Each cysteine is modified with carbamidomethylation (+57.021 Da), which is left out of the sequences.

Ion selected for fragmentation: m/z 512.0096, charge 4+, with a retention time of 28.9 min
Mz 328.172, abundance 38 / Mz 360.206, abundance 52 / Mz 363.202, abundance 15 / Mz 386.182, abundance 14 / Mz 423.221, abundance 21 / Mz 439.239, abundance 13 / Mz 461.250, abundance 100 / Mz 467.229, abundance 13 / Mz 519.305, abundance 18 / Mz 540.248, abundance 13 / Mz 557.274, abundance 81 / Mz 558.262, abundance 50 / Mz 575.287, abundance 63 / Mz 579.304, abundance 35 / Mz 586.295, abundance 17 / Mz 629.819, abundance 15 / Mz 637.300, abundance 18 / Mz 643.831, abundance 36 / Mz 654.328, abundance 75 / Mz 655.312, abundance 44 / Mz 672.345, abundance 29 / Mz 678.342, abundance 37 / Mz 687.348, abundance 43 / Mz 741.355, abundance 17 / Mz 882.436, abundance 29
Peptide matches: {"FKFYKINTDESPNTANR": "90%"}
Elemental formula: C91H137N25O29
Calculated mass: 2044.0014 Da
Precursor error: +3.9 ppm
Share of listed intensity explained: 78%
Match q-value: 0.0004
Peaks accounted for:
  360.206 y3
  439.239 internal-KFY
  461.250 y4
  557.274 y5-H2O
  558.262 y5-NH3
  575.287 y5
  579.304 b9^2
  586.295 b4
  643.831 b10^2
  654.328 y6-H2O
  655.312 y6-NH3
  672.345 y6
  678.342 b11-H2O^2
  687.348 b11^2
  741.355 y7-H2O

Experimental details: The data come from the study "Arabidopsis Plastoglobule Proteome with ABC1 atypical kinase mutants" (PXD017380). Organism of origin: Arabidopsis thaliana. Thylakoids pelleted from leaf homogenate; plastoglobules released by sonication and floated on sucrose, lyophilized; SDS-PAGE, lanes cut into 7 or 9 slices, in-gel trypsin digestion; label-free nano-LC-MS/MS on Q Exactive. Digestion enzyme: trypsin. Mass spectrometer: Q Exactive.